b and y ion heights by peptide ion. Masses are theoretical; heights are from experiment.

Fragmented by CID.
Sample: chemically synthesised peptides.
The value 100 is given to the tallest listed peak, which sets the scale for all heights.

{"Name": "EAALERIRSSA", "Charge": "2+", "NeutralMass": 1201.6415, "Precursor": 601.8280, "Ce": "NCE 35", "mz_values": [537.307, 470.272, 557.304, 345.206, 501.788, 533.304, 514.251, 420.220, 783.436, 670.352, 272.124, 689.405, 409.728, 466.270, 385.208, 201.087, 818.448, 264.119, 392.222, 931.532, 939.537], "intensity_values": [100, 50, 47, 37, 29, 23, 17, 12, 12, 10, 8, 8, 7, 7, 5, 4, 4, 2, 2, 1, 1], "assignment": ["y_10(2+)", "b_8(2+)", "b_10(2+)", "y_6(2+)", "y_9(2+)", "y_5", "b_5", "y_4", "b_7", "b_6", "b_3", "y_6", "y_7(2+)", "y_8(2+)", "b_4", "b_2", "y_7", "y_3", "b_7(2+)", "y_8", "b_8"]}

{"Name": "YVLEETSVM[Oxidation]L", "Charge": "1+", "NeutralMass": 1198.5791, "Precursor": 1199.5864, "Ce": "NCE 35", "mz_values": [921.456, 1068.492, 735.356, 937.455, 822.388, 566.285, 634.308, 824.371, 695.328, 378.206, 505.266, 376.223], "intensity_values": [100, 88, 33, 30, 26, 21, 16, 14, 12, 5, 5, 2], "assignment": ["b_8", "b_9", "b_6", "y_8", "b_7", "y_5", "b_5", "y_7", "y_6", "y_3", "b_4", "b_3"]}

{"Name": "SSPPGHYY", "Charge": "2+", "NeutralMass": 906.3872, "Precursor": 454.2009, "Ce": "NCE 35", "mz_values": [367.169, 733.330, 175.071, 636.278, 363.664], "intensity_values": [100, 16, 4, 3, 2], "assignment": ["y_6(2+)", "y_6", "b_2", "y_5", "b_7(2+)"]}